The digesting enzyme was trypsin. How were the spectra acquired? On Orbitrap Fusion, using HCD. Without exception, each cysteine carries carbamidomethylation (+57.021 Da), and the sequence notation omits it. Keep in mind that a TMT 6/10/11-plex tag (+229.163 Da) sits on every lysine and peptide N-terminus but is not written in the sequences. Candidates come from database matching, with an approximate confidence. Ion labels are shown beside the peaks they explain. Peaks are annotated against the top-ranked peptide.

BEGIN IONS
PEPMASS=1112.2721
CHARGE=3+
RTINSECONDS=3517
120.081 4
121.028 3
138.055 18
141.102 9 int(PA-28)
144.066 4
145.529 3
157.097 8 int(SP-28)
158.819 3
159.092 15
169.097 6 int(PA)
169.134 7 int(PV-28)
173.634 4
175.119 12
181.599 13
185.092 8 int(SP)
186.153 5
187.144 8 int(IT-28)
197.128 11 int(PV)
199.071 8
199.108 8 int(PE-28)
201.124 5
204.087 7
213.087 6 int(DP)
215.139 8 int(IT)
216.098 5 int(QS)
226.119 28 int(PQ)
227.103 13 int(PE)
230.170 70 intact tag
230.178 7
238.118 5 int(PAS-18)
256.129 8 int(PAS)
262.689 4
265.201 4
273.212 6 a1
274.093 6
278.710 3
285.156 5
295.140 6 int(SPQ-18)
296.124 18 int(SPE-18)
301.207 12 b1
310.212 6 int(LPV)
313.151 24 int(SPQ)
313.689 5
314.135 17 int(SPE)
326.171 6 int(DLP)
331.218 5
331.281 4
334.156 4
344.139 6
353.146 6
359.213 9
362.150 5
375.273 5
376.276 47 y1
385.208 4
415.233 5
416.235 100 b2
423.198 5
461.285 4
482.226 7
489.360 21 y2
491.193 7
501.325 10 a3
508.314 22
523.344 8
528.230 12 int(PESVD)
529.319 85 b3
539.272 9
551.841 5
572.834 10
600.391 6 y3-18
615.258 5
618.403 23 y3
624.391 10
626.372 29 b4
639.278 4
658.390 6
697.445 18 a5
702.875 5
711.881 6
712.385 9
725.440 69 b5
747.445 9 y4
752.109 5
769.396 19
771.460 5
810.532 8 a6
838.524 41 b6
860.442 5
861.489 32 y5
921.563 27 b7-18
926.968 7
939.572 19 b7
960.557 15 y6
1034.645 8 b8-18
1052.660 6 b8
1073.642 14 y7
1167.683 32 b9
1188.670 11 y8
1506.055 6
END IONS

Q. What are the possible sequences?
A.
* ADLPVITIDPASPQSPESVDLVNEELK | 99%

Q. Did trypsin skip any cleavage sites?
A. None present.